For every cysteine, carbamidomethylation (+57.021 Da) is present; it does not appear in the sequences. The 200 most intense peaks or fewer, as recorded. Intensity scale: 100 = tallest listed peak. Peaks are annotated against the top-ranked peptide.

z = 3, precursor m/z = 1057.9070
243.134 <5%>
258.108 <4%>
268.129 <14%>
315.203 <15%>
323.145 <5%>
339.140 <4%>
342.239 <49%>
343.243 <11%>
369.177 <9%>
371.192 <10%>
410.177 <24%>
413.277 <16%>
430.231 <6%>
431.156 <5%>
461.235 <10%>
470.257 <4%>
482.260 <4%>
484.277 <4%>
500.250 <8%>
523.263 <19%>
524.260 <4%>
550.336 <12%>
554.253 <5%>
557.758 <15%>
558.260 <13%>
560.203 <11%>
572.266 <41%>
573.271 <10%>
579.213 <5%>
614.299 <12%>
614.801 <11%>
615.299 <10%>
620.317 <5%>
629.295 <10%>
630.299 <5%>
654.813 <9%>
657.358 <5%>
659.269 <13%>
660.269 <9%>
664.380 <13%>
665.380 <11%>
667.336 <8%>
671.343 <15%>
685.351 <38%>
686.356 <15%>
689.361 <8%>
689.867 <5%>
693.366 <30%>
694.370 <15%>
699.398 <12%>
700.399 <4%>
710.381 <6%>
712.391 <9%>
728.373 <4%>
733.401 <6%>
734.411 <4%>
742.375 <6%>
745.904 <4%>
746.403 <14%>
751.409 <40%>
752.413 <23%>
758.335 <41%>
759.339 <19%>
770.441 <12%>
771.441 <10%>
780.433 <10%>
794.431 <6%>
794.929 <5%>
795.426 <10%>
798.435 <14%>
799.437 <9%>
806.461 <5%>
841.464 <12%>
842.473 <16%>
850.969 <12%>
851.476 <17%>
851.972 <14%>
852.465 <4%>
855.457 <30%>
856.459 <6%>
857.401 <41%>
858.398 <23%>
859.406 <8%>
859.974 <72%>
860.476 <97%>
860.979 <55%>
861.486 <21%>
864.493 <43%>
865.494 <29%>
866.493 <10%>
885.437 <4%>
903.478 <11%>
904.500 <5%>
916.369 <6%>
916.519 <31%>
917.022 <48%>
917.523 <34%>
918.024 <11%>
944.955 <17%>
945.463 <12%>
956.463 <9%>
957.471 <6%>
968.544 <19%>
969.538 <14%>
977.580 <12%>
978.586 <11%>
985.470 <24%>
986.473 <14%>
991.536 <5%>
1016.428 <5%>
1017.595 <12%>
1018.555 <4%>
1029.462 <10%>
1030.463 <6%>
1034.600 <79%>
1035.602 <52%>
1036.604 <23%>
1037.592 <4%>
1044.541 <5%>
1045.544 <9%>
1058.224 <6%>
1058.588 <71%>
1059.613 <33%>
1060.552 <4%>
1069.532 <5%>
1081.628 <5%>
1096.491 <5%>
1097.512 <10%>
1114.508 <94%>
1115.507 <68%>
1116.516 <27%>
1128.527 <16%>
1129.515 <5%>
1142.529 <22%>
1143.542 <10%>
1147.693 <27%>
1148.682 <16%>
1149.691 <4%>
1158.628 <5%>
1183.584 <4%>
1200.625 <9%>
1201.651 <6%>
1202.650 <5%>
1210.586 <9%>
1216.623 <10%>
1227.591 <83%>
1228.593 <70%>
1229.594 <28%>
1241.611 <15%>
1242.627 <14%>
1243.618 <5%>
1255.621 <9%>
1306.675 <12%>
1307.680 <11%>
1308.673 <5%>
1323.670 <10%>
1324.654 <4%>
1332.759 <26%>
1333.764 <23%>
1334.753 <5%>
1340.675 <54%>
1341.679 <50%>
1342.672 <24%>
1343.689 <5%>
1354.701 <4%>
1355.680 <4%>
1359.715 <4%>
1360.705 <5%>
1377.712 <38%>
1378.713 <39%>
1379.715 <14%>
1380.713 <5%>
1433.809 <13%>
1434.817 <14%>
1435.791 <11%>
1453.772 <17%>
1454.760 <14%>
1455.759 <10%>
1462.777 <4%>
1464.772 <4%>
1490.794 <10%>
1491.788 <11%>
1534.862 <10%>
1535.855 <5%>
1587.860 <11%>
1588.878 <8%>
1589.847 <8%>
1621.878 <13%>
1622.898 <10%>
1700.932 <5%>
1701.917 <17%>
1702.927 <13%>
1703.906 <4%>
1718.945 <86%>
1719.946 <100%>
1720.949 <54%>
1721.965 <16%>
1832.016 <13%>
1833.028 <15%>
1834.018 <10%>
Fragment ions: 243.134 (internal-EL), 258.108 (internal-QE), 323.145 (internal-NHA), 339.140 (internal-SNH), 342.239 (y3), 343.243 (y3 13C), 371.192 (internal-QEL), 410.177 (internal-SNHA), 413.277 (y4), 431.156 (internal-WDE), 484.277 (internal-QELI), 500.250 (b4), 550.336 (y5), 560.203 (internal-WDEE), 572.266 (internal-PSTTGQ), 573.271 (internal-PSTTGQ 13C), 629.295 (b5), 630.299 (b5 13C), 664.380 (y6), 665.380 (y6 13C), 733.401 (y7-H2O), 734.411 (y7-H2O 13C), 751.409 (y7), 752.413 (y7 13C), 758.335 (b6), 759.339 (b6 13C), 850.969 (y17-H2O^2), 851.476 (y17-H2O^2 13C), 851.972 (y17-H2O^2 13C2), 857.401 (b7), 858.398 (b7 13C), 859.406 (b7 13C2), 859.974 (y17^2), 860.476 (y17^2 13C), 860.979 (y17^2 13C2), 861.486 (y17^2 13C3), 864.493 (y8), 865.494 (y8 13C), 866.493 (y8 13C2), 916.519 (y18^2), 917.022 (y18^2 13C), 917.523 (y18^2 13C2), 918.024 (y18^2 13C3), 957.471 (a8), 977.580 (y9), 978.586 (y9 13C), 985.470 (b8), 986.473 (b8 13C), 1034.600 (y10), 1035.602 (y10 13C), 1036.604 (y10 13C2), 1096.491 (b9-H2O), 1114.508 (b9), 1115.507 (b9 13C), 1116.516 (b9 13C2), 1147.693 (y11), 1227.591 (b10), 1228.593 (b10 13C), 1229.594 (b10 13C2), 1332.759 (y13), 1333.764 (y13 13C), 1340.675 (b11), 1341.679 (b11 13C), 1342.672 (b11 13C2), 1433.809 (y14), 1434.817 (y14 13C), 1453.772 (b12), 1534.862 (y15), 1535.855 (y15 13C), 1621.878 (y16), 1700.932 (y17-H2O), 1701.917 (y17-NH3), 1702.927 (y17-NH3 13C), 1718.945 (y17), 1719.946 (y17 13C), 1720.949 (y17 13C2), 1721.965 (y17 13C3), 1832.016 (y18), 1833.028 (y18 13C), 1834.018 (y18 13C2)
First choice: VVWDEEVQELILPSTTGQLGILSNHAPLL
Estimated confidence: 99%
Alternative assignments: none in contention
Modifications: none
Theoretical neutral mass: 3170.6863 Da
Precursor mass error: +4.0 ppm
Intensity explained: 63%
Protein: ATP synthase epsilon chain (atpC, P26533)
Protein positions: 13-41
Species: Synechocystis sp.
Order not fixed by the main ion series: V1-D4, G17-Q18, P27-L29

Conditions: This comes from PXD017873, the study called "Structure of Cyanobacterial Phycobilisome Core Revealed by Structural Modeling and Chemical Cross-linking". The specimen is from Synechocystis sp. PCC 6803 substr. GT-S. Conditions of this sample: treatment: BS3 chemical cross-linking. Digest: trypsin. Acquired on Q Exactive HF.